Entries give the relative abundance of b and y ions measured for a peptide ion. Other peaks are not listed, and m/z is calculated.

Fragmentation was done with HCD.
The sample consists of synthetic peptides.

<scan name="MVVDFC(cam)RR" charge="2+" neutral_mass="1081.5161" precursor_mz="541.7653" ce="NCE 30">
<peaks>
  <peak mz="175.119" intensity="0.214" ann="y1"/>
  <peak mz="231.116" intensity="0.374" ann="b2"/>
  <peak mz="319.663" intensity="1.000" ann="y4++"/>
  <peak mz="330.185" intensity="0.032" ann="b3"/>
  <peak mz="331.220" intensity="0.020" ann="y2"/>
  <peak mz="377.177" intensity="0.073" ann="y5++"/>
  <peak mz="426.711" intensity="0.155" ann="y6++"/>
  <peak mz="445.212" intensity="0.040" ann="b4"/>
  <peak mz="476.245" intensity="0.095" ann="y7++"/>
  <peak mz="491.251" intensity="0.025" ann="y3"/>
  <peak mz="638.319" intensity="0.050" ann="y4"/>
  <peak mz="753.346" intensity="0.048" ann="y5"/>
  <peak mz="852.414" intensity="0.055" ann="y6"/>
  <peak mz="908.412" intensity="0.067" ann="b7"/>
  <peak mz="951.483" intensity="0.011" ann="y7"/>
</peaks>
</scan>

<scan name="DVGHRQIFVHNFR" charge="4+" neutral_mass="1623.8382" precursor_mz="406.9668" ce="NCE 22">
<peaks>
  <peak mz="175.119" intensity="0.008" ann="y1"/>
  <peak mz="215.103" intensity="0.046" ann="b2"/>
  <peak mz="287.148" intensity="0.024" ann="y4++"/>
  <peak mz="322.187" intensity="0.011" ann="y2"/>
  <peak mz="336.682" intensity="0.008" ann="y5++"/>
  <peak mz="397.212" intensity="0.037" ann="b10+++"/>
  <peak mz="403.717" intensity="0.013" ann="b7++"/>
  <peak mz="410.217" intensity="0.015" ann="y6++"/>
  <peak mz="435.227" intensity="0.011" ann="b11+++"/>
  <peak mz="436.230" intensity="0.065" ann="y3"/>
  <peak mz="451.914" intensity="0.064" ann="y10+++"/>
  <peak mz="470.922" intensity="1.000" ann="y11+++"/>
  <peak mz="477.251" intensity="0.030" ann="b8++"/>
  <peak mz="503.944" intensity="0.024" ann="y12+++"/>
  <peak mz="526.785" intensity="0.024" ann="b9++"/>
  <peak mz="573.289" intensity="0.037" ann="y4"/>
  <peak mz="672.358" intensity="0.014" ann="y5"/>
</peaks>
</scan>

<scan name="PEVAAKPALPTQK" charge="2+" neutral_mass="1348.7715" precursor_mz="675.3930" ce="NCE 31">
<peaks>
  <peak mz="147.113" intensity="0.099" ann="y1"/>
  <peak mz="227.103" intensity="0.747" ann="b2"/>
  <peak mz="275.171" intensity="0.090" ann="y2"/>
  <peak mz="326.171" intensity="0.486" ann="b3"/>
  <peak mz="397.208" intensity="0.298" ann="b4"/>
  <peak mz="468.245" intensity="0.267" ann="b5"/>
  <peak mz="473.272" intensity="0.577" ann="y4"/>
  <peak mz="477.293" intensity="0.012" ann="y9++"/>
  <peak mz="512.811" intensity="0.034" ann="y10++"/>
  <peak mz="538.311" intensity="0.015" ann="b11++"/>
  <peak mz="562.345" intensity="0.316" ann="y11++"/>
  <peak mz="586.356" intensity="0.074" ann="y5"/>
  <peak mz="596.340" intensity="0.203" ann="b6"/>
  <peak mz="602.340" intensity="0.062" ann="b12++"/>
  <peak mz="626.867" intensity="0.088" ann="y12++"/>
  <peak mz="657.393" intensity="0.089" ann="y6"/>
  <peak mz="693.393" intensity="0.018" ann="b7"/>
  <peak mz="754.446" intensity="1.000" ann="y7"/>
  <peak mz="764.430" intensity="0.014" ann="b8"/>
  <peak mz="877.514" intensity="0.274" ann="b9"/>
  <peak mz="882.541" intensity="0.260" ann="y8"/>
  <peak mz="953.578" intensity="0.265" ann="y9"/>
  <peak mz="1024.615" intensity="0.308" ann="y10"/>
  <peak mz="1075.615" intensity="0.058" ann="b11"/>
  <peak mz="1123.683" intensity="0.171" ann="y11"/>
  <peak mz="1203.673" intensity="0.017" ann="b12"/>
  <peak mz="1252.726" intensity="0.044" ann="y12"/>
</peaks>
</scan>

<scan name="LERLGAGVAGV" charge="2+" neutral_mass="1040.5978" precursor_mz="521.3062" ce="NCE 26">
<peaks>
  <peak mz="118.086" intensity="0.224" ann="y1"/>
  <peak mz="175.108" intensity="0.621" ann="y2"/>
  <peak mz="243.134" intensity="0.031" ann="b2"/>
  <peak mz="246.145" intensity="0.377" ann="y3"/>
  <peak mz="345.213" intensity="0.016" ann="y4"/>
  <peak mz="349.203" intensity="0.027" ann="b7++"/>
  <peak mz="398.737" intensity="0.193" ann="b8++"/>
  <peak mz="399.235" intensity="0.099" ann="b3"/>
  <peak mz="400.243" intensity="0.008" ann="y9++"/>
  <peak mz="402.235" intensity="0.017" ann="y5"/>
  <peak mz="434.256" intensity="0.156" ann="b9++"/>
  <peak mz="462.767" intensity="0.110" ann="b10++"/>
  <peak mz="473.272" intensity="0.011" ann="y6"/>
  <peak mz="530.293" intensity="0.015" ann="y7"/>
  <peak mz="569.341" intensity="0.029" ann="b5"/>
  <peak mz="640.378" intensity="0.091" ann="b6"/>
  <peak mz="643.377" intensity="0.011" ann="y8"/>
  <peak mz="697.399" intensity="0.214" ann="b7"/>
  <peak mz="796.468" intensity="1.000" ann="b8"/>
  <peak mz="799.478" intensity="0.067" ann="y9"/>
  <peak mz="867.505" intensity="0.844" ann="b9"/>
  <peak mz="924.526" intensity="0.344" ann="b10"/>
  <peak mz="928.521" intensity="0.022" ann="y10"/>
</peaks>
</scan>

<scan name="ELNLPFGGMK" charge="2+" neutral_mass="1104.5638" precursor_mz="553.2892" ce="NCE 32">
<peaks>
  <peak mz="147.113" intensity="0.030" ann="y1"/>
  <peak mz="243.134" intensity="0.071" ann="b2"/>
  <peak mz="278.153" intensity="0.013" ann="y2"/>
  <peak mz="318.662" intensity="0.035" ann="y6++"/>
  <peak mz="335.175" intensity="0.029" ann="y3"/>
  <peak mz="357.177" intensity="0.126" ann="b3"/>
  <peak mz="375.204" intensity="0.006" ann="y7++"/>
  <peak mz="392.196" intensity="0.116" ann="y4"/>
  <peak mz="470.261" intensity="0.012" ann="b4"/>
  <peak mz="488.768" intensity="0.002" ann="y9++"/>
  <peak mz="539.265" intensity="0.089" ann="y5"/>
  <peak mz="636.317" intensity="1.000" ann="y6"/>
  <peak mz="749.401" intensity="0.117" ann="y7"/>
  <peak mz="863.444" intensity="0.194" ann="y8"/>
  <peak mz="976.528" intensity="0.007" ann="y9"/>
</peaks>
</scan>

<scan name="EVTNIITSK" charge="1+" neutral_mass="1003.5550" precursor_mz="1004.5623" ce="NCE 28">
<peaks>
  <peak mz="335.193" intensity="0.378" ann="y3"/>
  <peak mz="444.209" intensity="0.451" ann="b4"/>
  <peak mz="448.277" intensity="0.653" ann="y4"/>
  <peak mz="557.293" intensity="1.000" ann="b5"/>
  <peak mz="561.361" intensity="0.152" ann="y5"/>
  <peak mz="670.377" intensity="0.343" ann="b6"/>
  <peak mz="675.404" intensity="0.192" ann="y6"/>
  <peak mz="771.425" intensity="0.152" ann="b7"/>
  <peak mz="776.451" intensity="0.180" ann="y7"/>
</peaks>
</scan>

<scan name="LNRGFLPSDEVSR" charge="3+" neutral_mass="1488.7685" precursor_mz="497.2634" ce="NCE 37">
<peaks>
  <peak mz="175.119" intensity="1.000" ann="y1"/>
  <peak mz="221.132" intensity="0.740" ann="b4++"/>
  <peak mz="262.151" intensity="0.112" ann="y2"/>
  <peak mz="361.219" intensity="0.181" ann="y3"/>
  <peak mz="384.235" intensity="0.108" ann="b3"/>
  <peak mz="395.190" intensity="0.153" ann="y7++"/>
  <peak mz="441.257" intensity="0.084" ann="b4"/>
  <peak mz="490.262" intensity="0.314" ann="y4"/>
  <peak mz="588.325" intensity="0.620" ann="b5"/>
  <peak mz="605.289" intensity="0.306" ann="y5"/>
  <peak mz="692.321" intensity="0.686" ann="y6"/>
  <peak mz="701.409" intensity="0.297" ann="b6"/>
  <peak mz="789.374" intensity="0.488" ann="y7"/>
</peaks>
</scan>

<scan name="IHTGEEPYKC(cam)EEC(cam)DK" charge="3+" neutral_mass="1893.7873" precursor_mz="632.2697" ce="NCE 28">
<peaks>
  <peak mz="147.113" intensity="0.044" ann="y1"/>
  <peak mz="251.150" intensity="0.493" ann="b2"/>
  <peak mz="262.140" intensity="0.024" ann="y2"/>
  <peak mz="352.198" intensity="0.065" ann="b3"/>
  <peak mz="382.682" intensity="0.011" ann="b7++"/>
  <peak mz="420.647" intensity="0.021" ann="y6++"/>
  <peak mz="422.170" intensity="0.046" ann="y3"/>
  <peak mz="484.694" intensity="0.049" ann="y7++"/>
  <peak mz="538.262" intensity="0.027" ann="b5"/>
  <peak mz="551.213" intensity="0.036" ann="y4"/>
  <peak mz="566.226" intensity="0.010" ann="y8++"/>
  <peak mz="614.752" intensity="0.168" ann="y9++"/>
  <peak mz="667.305" intensity="0.072" ann="b6"/>
  <peak mz="679.274" intensity="0.054" ann="y10++"/>
  <peak mz="680.256" intensity="0.053" ann="y5"/>
  <peak mz="737.319" intensity="0.016" ann="b12++"/>
  <peak mz="743.795" intensity="0.014" ann="y11++"/>
  <peak mz="764.357" intensity="0.006" ann="b7"/>
  <peak mz="772.306" intensity="0.170" ann="y12++"/>
  <peak mz="822.829" intensity="1.000" ann="y13++"/>
  <peak mz="840.286" intensity="0.157" ann="y6"/>
  <peak mz="874.848" intensity="0.025" ann="b14++"/>
  <peak mz="891.359" intensity="0.039" ann="y14++"/>
  <peak mz="927.421" intensity="0.033" ann="b8"/>
  <peak mz="968.381" intensity="0.062" ann="y7"/>
  <peak mz="1055.516" intensity="0.010" ann="b9"/>
  <peak mz="1131.445" intensity="0.021" ann="y8"/>
  <peak mz="1228.497" intensity="0.053" ann="y9"/>
  <peak mz="1357.540" intensity="0.009" ann="y10"/>
</peaks>
</scan>